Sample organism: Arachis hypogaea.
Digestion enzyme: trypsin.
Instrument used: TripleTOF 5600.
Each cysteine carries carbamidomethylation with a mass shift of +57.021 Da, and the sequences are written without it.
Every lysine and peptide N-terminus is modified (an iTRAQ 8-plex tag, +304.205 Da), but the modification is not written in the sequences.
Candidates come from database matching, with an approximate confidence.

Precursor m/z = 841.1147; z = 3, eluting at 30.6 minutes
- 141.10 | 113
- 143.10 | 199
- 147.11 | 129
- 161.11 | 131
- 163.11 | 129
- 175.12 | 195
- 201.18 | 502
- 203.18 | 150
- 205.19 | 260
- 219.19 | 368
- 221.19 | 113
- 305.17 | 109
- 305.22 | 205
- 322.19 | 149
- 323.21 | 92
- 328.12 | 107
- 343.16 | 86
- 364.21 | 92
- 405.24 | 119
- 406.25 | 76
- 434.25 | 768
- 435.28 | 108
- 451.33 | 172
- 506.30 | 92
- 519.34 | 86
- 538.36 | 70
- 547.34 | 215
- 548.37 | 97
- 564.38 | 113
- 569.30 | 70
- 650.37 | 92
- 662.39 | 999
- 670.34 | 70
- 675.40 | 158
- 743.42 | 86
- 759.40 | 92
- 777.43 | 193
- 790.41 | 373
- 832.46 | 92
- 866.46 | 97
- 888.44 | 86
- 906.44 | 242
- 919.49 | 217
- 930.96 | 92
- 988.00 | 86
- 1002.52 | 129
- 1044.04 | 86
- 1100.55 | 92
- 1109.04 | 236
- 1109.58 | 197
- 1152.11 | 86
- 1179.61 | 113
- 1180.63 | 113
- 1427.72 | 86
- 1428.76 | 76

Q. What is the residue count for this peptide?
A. 16 residues long.

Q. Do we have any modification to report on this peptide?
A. No reportable modification.

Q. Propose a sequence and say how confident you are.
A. EIQDETYKEDGVALFR (almost certain, 99%)

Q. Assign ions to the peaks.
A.
m/z 662.39: y6
m/z 434.25: b1
m/z 790.41: b4
m/z 547.34: b2
m/z 175.12: y1
m/z 777.43: y7
m/z 675.40: b3
m/z 322.19: y2
m/z 1002.52: b6-H2O
m/z 435.28: y3
m/z 866.46: y12++
m/z 506.30: y4
m/z 759.40: y7-H2O
m/z 343.16: DGVA internal
m/z 988.00: y14++
m/z 519.34: a2
m/z 888.44: y8-H2O
m/z 1044.04: b13++
m/z 406.25: a1

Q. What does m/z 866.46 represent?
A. The peak at m/z 866.46 belongs to y12++, i.e. the last 12 residues (ETYKEDGVALFR), charge 2+.

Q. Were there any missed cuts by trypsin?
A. 1, C-terminal to K8.

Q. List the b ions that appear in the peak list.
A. b1, b2, b3, b4 and b13.